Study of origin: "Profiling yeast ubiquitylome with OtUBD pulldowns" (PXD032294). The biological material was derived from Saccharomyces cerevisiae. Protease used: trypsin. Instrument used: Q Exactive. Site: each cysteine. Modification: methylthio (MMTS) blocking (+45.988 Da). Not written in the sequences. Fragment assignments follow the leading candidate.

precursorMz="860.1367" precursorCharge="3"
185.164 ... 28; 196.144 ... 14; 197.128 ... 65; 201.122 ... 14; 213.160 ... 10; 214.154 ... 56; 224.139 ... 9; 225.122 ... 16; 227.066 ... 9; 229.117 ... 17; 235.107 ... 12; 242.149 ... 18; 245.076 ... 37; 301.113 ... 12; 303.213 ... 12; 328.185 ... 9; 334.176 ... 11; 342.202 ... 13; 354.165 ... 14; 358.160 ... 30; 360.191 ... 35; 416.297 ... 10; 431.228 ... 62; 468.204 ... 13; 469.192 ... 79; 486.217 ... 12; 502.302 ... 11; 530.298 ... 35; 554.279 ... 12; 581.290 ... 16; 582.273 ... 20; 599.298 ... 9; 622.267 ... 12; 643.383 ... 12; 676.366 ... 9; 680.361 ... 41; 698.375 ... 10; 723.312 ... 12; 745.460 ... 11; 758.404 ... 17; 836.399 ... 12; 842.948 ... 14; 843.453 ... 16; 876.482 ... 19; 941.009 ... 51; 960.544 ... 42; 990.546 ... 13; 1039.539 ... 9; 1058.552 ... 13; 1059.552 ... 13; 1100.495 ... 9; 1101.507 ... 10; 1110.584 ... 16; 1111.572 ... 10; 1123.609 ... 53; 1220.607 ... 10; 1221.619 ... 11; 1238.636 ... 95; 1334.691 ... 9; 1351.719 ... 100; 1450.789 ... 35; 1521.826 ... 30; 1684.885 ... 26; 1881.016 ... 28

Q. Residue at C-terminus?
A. R, that is, arginine.

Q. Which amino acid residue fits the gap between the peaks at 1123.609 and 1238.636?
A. The gap is 115.027, which matches aspartate (D), residue mass 115.027.

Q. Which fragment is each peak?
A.
- 303.213: y2
- 416.297: y3
- 745.460: y6
- 960.544: y8
- 1123.609: y9
- 1238.636: y10
- 1351.719: y11
- 676.366: y11++
- 1450.789: y12
- 1521.826: y13
- 1684.885: y14
- 842.948: y14++
- 1881.016: y16
- 941.009: y16++
- 990.546: y17++
- 242.149: b2
- 486.217: b4
- 599.298: b5
- 698.375: b6
- 1221.619: y10-NH3
- 1334.691: y11-NH3
- 224.139: b2-H2O
- 225.122: b2-NH3
- 354.165: b3-NH3
- 468.204: b4-H2O
- 469.192: b4-NH3
- 581.290: b5-H2O
- 582.273: b5-NH3
- 680.361: b6-H2O
- 876.482: b8-H2O
- 1039.539: b9-H2O
- 1110.584: b10-H2O
- 1111.572: b10-NH3
- 214.154: a2
- 185.164: internal-LV-CO
- 197.128: internal-VP
- 201.122: internal-DL-CO
- 213.160: internal-LV
- 227.066: internal-ED-H2O
- 229.117: internal-DL
- 235.107: internal-YA
- 245.076: internal-ED
- 328.185: internal-DLV
- 334.176: internal-VYA
- 358.160: internal-IED
- 360.191: internal-PVY
- 431.228: internal-PVYA
- 530.298: internal-PVYAV
- 643.383: internal-PVYAVL
- 843.453: y14++ iso1

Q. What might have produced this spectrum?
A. QIEDLVPVYAVLDYTNSEIIKR
ID confidence: 90%

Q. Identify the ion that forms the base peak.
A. It is y11 at m/z 1351.719: the last 11 residues (LDYTNSEIIKR), charge 1+.